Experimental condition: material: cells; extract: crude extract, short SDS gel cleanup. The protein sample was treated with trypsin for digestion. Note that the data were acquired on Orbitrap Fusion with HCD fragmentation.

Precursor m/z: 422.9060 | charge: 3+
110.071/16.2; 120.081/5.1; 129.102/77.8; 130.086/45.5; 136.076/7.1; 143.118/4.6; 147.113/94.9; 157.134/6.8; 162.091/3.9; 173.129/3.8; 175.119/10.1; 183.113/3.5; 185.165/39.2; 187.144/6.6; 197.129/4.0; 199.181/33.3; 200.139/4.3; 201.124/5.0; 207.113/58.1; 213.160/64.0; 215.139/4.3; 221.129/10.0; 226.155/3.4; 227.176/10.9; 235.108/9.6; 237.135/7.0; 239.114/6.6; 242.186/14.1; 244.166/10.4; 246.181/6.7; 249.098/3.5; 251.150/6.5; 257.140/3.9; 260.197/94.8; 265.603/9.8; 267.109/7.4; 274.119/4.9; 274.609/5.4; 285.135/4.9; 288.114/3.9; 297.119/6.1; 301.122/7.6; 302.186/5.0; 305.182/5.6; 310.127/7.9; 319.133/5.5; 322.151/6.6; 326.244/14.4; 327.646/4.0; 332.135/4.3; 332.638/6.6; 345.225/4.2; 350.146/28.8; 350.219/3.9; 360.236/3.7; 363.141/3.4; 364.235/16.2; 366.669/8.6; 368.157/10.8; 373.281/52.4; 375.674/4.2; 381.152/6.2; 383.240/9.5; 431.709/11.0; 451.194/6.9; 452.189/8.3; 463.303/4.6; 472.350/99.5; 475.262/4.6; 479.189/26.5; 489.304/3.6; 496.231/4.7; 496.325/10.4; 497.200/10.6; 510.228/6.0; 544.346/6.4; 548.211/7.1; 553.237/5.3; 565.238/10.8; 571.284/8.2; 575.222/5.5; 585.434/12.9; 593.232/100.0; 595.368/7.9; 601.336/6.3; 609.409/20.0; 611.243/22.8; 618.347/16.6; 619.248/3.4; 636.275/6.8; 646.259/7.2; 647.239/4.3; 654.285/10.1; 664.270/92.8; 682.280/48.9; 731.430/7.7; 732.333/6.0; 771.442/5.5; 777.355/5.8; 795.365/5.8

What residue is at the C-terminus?
That is lysine (K).

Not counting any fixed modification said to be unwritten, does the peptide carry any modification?
No, none.

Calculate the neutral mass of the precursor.
It is 1265.696 Da, since (m/z − 1.00728) × 3 gives that value.

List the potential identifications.
ETHENAIVLLK (99%)

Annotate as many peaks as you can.
147.11: y1
260.20: y2
373.28: y3
187.14: y3²⁺
472.35: y4
585.43: y5
368.16: b3
497.20: b4
611.24: b5
682.28: b6
795.37: b7
129.10: y1-H2O
130.09: y1-NH3
242.19: y2-H2O
350.15: b3-H2O
479.19: b4-H2O
593.23: b5-H2O
297.12: b5-H2O²⁺
664.27: b6-H2O
332.64: b6-H2O²⁺
777.36: b7-H2O
654.29: a6
185.17: int. IV-CO
199.18: int. LL-CO
213.16: int. IV
227.18: int. LL
239.11: int. TH
249.10: int. HE-H2O
267.11: int. HE
326.24: int. IVL
363.14: int. HEN-H2O
381.15: int. HEN
452.19: int. HENA
110.07: imm. H

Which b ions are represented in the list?
b3, b4, b5, b6 and b7.